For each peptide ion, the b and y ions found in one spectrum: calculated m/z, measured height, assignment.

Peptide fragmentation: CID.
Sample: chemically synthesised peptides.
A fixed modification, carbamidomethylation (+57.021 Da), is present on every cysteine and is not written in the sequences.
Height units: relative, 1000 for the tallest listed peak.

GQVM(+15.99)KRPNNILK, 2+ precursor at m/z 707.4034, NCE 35
698.42 | 1000 [y6]
634.35 | 698 [b11^2]
577.81 | 243 [b10^2]
614.86 | 124 [y10^2]
854.52 | 109 [y7]
1154.61 | 93 [b10]
716.39 | 86 [b6]
982.62 | 61 [y8]
1267.69 | 56 [b11]
678.89 | 50 [y11^2]
285.16 | 49 [b3]
565.33 | 46 [y9^2]
521.27 | 45 [b9^2]
260.20 | 45 [y2]
432.19 | 45 [b4]
1041.53 | 40 [b9]
927.48 | 39 [b8]
1129.65 | 33 [y9]
373.28 | 25 [y3]
487.32 | 23 [y4]
464.25 | 11 [b8^2]
601.37 | 10 [y5]
1228.72 | 9 [y10]
813.44 | 8 [b7]
427.76 | 5 [y7^2]
407.22 | 5 [b7^2]
1356.78 | 1 [y11]

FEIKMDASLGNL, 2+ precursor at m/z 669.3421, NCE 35
603.79 | 1000 [b11^2]
546.77 | 161 [b10^2]
835.40 | 87 [b7]
649.34 | 87 [b5]
948.48 | 72 [y9]
1092.54 | 71 [b10]
574.32 | 71 [y6]
1035.52 | 68 [b9]
1061.57 | 65 [y10]
503.28 | 52 [y5]
518.26 | 50 [b9^2]
518.30 | 50 [b4]
922.43 | 50 [b8]
277.12 | 47 [b2]
531.29 | 42 [y10^2]
764.36 | 40 [b6]
820.39 | 30 [y8]
303.17 | 29 [y3]
595.81 | 29 [y11^2]
416.25 | 27 [y4]
689.35 | 25 [y7]
1206.58 | 22 [b11]
246.14 | 22 [y2]
390.20 | 21 [b3]
1190.61 | 17 [y11]
418.20 | 1 [b7^2]

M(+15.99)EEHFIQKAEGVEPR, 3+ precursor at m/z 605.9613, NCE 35
272.10 | 1000 [b4^2]
272.17 | 1000 [y2]
557.30 | 960 [y5]
772.86 | 889 [b13^2]
686.35 | 765 [y6]
757.38 | 742 [y7]
565.77 | 534 [b9^2]
931.40 | 520 [b7]
803.34 | 371 [b6]
705.88 | 366 [y12^2]
630.29 | 322 [b10^2]
770.40 | 213 [y13^2]
443.24 | 212 [y8^2]
690.26 | 152 [b5]
563.81 | 146 [y10^2]
543.19 | 127 [b4]
500.28 | 117 [y4]
401.21 | 114 [y3]
885.48 | 97 [y8]
834.92 | 89 [y14^2]
406.13 | 87 [b3]
1059.49 | 71 [b8]
530.25 | 68 [b8^2]
708.33 | 66 [b12^2]
507.27 | 63 [y9^2]
277.09 | 53 [b2]
821.38 | 50 [b14^2]
466.20 | 50 [b7^2]
658.80 | 38 [b11^2]
402.17 | 36 [b6^2]
175.12 | 34 [y1]
201.11 | 31 [y3^2]
1013.54 | 26 [y9]
379.20 | 25 [y7^2]
343.68 | 18 [y6^2]
345.63 | 12 [b5^2]
1126.62 | 11 [y10]
279.16 | 10 [y5^2]
250.65 | 7 [y4^2]
1130.53 | 5 [b9]
1273.69 | 5 [y11]
1259.57 | 3 [b10]
1316.59 | 1 [b11]

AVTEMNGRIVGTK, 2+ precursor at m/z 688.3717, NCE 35
603.32 | 1000 [y11^2]
1071.56 | 456 [b10]
844.50 | 288 [y8]
975.54 | 288 [y9]
1229.63 | 244 [b12]
305.18 | 183 [y3]
730.46 | 171 [y7]
972.49 | 170 [b9]
1205.63 | 158 [y11]
1128.58 | 153 [b11]
673.44 | 145 [y6]
517.33 | 143 [y5]
1104.58 | 142 [y10]
859.41 | 130 [b8]
404.25 | 125 [y4]
488.27 | 112 [y9^2]
532.24 | 78 [b5]
552.80 | 66 [y10^2]
401.20 | 64 [b4]
615.32 | 54 [b12^2]
272.16 | 46 [b3]
646.29 | 38 [b6]
248.16 | 33 [y2]
430.21 | 25 [b8^2]
536.28 | 18 [b10^2]
337.22 | 14 [y6^2]

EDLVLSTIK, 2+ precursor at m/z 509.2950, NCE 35
561.36 | 1000 [y5]
448.28 | 656 [y4]
660.43 | 144 [y6]
457.23 | 72 [b4]
361.24 | 68 [y3]
773.51 | 58 [y7]
358.16 | 40 [b3]
245.08 | 36 [b2]
570.31 | 36 [b5]
387.26 | 32 [y7^2]
260.20 | 22 [y2]
657.35 | 9 [b6]
147.11 | 9 [y1]
444.77 | 4 [y8^2]
330.72 | 3 [y6^2]
758.39 | 3 [b7]
888.54 | 3 [y8]
871.48 | 3 [b8]

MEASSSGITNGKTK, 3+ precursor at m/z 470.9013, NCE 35
575.81 | 1000 [y12^2]
640.33 | 270 [y13^2]
261.09 | 125 [b2]
540.29 | 84 [y11^2]
453.26 | 47 [y9^2]
324.69 | 35 [y6^2]
648.37 | 35 [y6]
496.77 | 32 [y10^2]
332.13 | 28 [b3]
650.24 | 27 [b7]
433.28 | 26 [y4]
632.80 | 26 [b13^2]
547.32 | 25 [y5]
409.74 | 10 [y8^2]
419.16 | 9 [b4]
248.16 | 7 [y2]
763.33 | 6 [b8]
381.23 | 5 [y7^2]
593.22 | 4 [b6]
147.11 | 4 [y1]
274.16 | 3 [y5^2]
376.26 | 3 [y3]
582.27 | 3 [b12^2]
818.47 | 3 [y8]
761.45 | 2 [y7]
864.38 | 2 [b9]
506.19 | 1 [b5]
992.54 | 1 [y10]
905.51 | 1 [y9]
217.14 | 1 [y4^2]
1079.57 | 1 [y11]
978.42 | 1 [b10]
1150.61 | 1 [y12]

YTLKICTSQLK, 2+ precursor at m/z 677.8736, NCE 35
849.45 | 1000 [y7]
736.37 | 764 [y6]
545.82 | 468 [y9^2]
619.38 | 308 [b5]
977.54 | 301 [y8]
489.28 | 229 [y8^2]
596.34 | 167 [y10^2]
506.30 | 117 [b4]
1095.55 | 112 [b9]
576.34 | 111 [y5]
1090.63 | 110 [y9]
1208.63 | 105 [b10]
475.29 | 89 [y4]
779.41 | 52 [b6]
265.12 | 49 [b2]
967.49 | 40 [b8]
880.46 | 40 [b7]
260.20 | 33 [y2]
388.26 | 26 [y3]
378.20 | 25 [b3]
604.82 | 22 [b10^2]
548.28 | 18 [b9^2]
1191.68 | 11 [y10]
425.23 | 7 [y7^2]
368.69 | 2 [y6^2]
390.21 | 2 [b6^2]

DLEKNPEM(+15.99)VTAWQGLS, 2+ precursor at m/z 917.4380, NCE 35
864.92 | 1000 [b15^2]
1244.58 | 864 [b11]
1072.50 | 829 [b9]
762.38 | 560 [y7]
861.45 | 536 [y8]
808.37 | 500 [b14^2]
1430.66 | 434 [b12]
1173.55 | 426 [b10]
1234.58 | 393 [y11]
590.29 | 372 [y5]
600.30 | 307 [b5]
973.43 | 268 [b8]
715.83 | 233 [b12^2]
826.39 | 211 [b7]
779.86 | 211 [b13^2]
803.38 | 194 [y14^2]
661.33 | 168 [y6]
404.21 | 162 [y4]
1348.62 | 153 [y12]
1008.48 | 152 [y9]
859.92 | 149 [y15^2]
738.86 | 121 [y13^2]
486.26 | 98 [b4]
487.22 | 84 [b8^2]
1558.72 | 74 [b13]
697.35 | 66 [b6]
587.28 | 63 [b10^2]
358.16 | 63 [b3]
622.79 | 47 [b11^2]
1476.72 | 35 [y13]
1137.52 | 33 [y10]
1615.74 | 14 [b14]
1605.76 | 9 [y14]
276.16 | 8 [y3]

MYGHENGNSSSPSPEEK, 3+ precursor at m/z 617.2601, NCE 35
686.34 | 1000 [y6]
773.37 | 385 [y7]
582.72 | 313 [b11^2]
860.40 | 247 [y8]
343.67 | 245 [y6^2]
589.28 | 151 [y5]
531.24 | 145 [y10^2]
502.25 | 136 [y4]
387.19 | 124 [y7^2]
495.69 | 101 [b9^2]
539.21 | 86 [b10^2]
947.43 | 85 [y9]
778.33 | 82 [y15^2]
859.87 | 65 [y16^2]
903.34 | 65 [b8]
990.37 | 62 [b9]
1077.41 | 61 [b10]
452.17 | 60 [b8^2]
1164.44 | 59 [b11]
276.16 | 56 [y2]
852.33 | 51 [b16^2]
559.75 | 51 [y11^2]
674.76 | 48 [b13^2]
732.28 | 46 [b6]
405.20 | 41 [y3]
489.19 | 41 [b4]
789.30 | 30 [b7]
245.10 | 28 [b4^2]
474.22 | 26 [y9^2]
430.70 | 21 [y8^2]
631.25 | 16 [b12^2]
723.29 | 15 [b14^2]
295.11 | 14 [b2]
295.15 | 14 [y5^2]
1061.47 | 10 [y10]
203.10 | 9 [y3^2]
395.15 | 7 [b7^2]
681.29 | 7 [y13^2]
1118.50 | 5 [y11]
352.13 | 5 [b3]
1361.58 | 2 [y13]
1232.54 | 2 [y12]
1348.52 | 1 [b13]

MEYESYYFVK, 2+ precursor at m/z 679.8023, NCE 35
1098.51 | 1000 [y8]
806.41 | 421 [y6]
935.45 | 308 [y7]
556.31 | 252 [y4]
261.09 | 227 [b2]
719.38 | 223 [y5]
553.20 | 128 [b4]
424.15 | 117 [b3]
1227.56 | 105 [y9]
1212.49 | 103 [b9]
549.76 | 89 [y8^2]
803.29 | 86 [b6]
640.23 | 85 [b5]
393.25 | 78 [y3]
966.35 | 47 [b7]
1113.42 | 32 [b8]
614.28 | 24 [y9^2]
246.18 | 13 [y2]
468.23 | 3 [y7^2]
360.19 | 2 [y5^2]

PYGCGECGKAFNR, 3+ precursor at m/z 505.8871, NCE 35
628.27 | 1000 [y11^2]
478.18 | 946 [b4]
709.80 | 562 [y12^2]
426.71 | 88 [y7^2]
519.74 | 76 [y9^2]
261.12 | 73 [b2]
599.76 | 60 [y10^2]
491.23 | 49 [y8^2]
664.24 | 44 [b6]
635.36 | 40 [y5]
175.12 | 40 [y1]
436.23 | 37 [y3]
692.38 | 31 [y6]
318.14 | 22 [b3]
318.18 | 22 [y5^2]
289.16 | 18 [y2]
852.41 | 16 [y7]
881.29 | 13 [b8]
671.27 | 9 [b12^2]
535.20 | 9 [b5]
824.27 | 9 [b7]
540.72 | 6 [b10^2]
614.25 | 6 [b11^2]
254.14 | 5 [y4^2]
1009.39 | 4 [b9]
1038.48 | 3 [y9]
507.27 | 1 [y4]

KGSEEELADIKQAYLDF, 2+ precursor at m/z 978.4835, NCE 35
895.94 | 1000 [b16^2]
1072.52 | 519 [b10]
959.43 | 459 [b9]
997.54 | 308 [y8]
844.40 | 243 [b8]
773.37 | 236 [b7]
884.45 | 189 [y7]
1200.61 | 160 [b11]
1399.71 | 120 [b13]
1112.56 | 99 [y9]
1183.60 | 91 [y10]
660.28 | 82 [b6]
756.36 | 70 [y6]
700.36 | 62 [b13^2]
781.89 | 60 [b14^2]
1328.67 | 59 [b12]
1296.68 | 52 [y11]
531.24 | 33 [b5]
557.26 | 29 [y4]
664.84 | 27 [b12^2]
1562.77 | 26 [b14]
628.30 | 24 [y5]
1425.73 | 24 [y12]
914.44 | 21 [y16^2]
1827.86 | 18 [y16]
402.20 | 15 [b4]
1554.77 | 14 [y13]
592.30 | 14 [y10^2]
394.20 | 10 [y3]
713.37 | 8 [y12^2]
842.41 | 8 [y14^2]
281.11 | 7 [y2]
600.81 | 7 [b11^2]
480.22 | 5 [b9^2]
499.27 | 4 [y8^2]
1770.84 | 4 [y15]
1675.85 | 3 [b15]
1683.81 | 3 [y14]
273.16 | 1 [b3]
1790.88 | 1 [b16]

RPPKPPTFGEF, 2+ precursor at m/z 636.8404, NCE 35
554.30 | 1000 [b10^2]
794.37 | 679 [y7]
479.31 | 532 [b4]
461.27 | 348 [b8^2]
461.74 | 348 [y8^2]
1116.57 | 139 [y10]
489.78 | 122 [b9^2]
774.46 | 65 [b7]
921.53 | 64 [b8]
254.16 | 60 [b2]
558.79 | 50 [y10^2]
978.55 | 49 [b9]
1019.52 | 49 [y9]
499.22 | 47 [y4]
697.32 | 46 [y6]
922.47 | 44 [y8]
576.36 | 40 [b5]
673.41 | 34 [b6]
1107.59 | 31 [b10]
387.73 | 29 [b7^2]
351.21 | 14 [b3]
352.15 | 12 [y3]
600.27 | 9 [y5]
295.13 | 7 [y2]
288.68 | 6 [b5^2]
510.26 | 6 [y9^2]
337.21 | 1 [b6^2]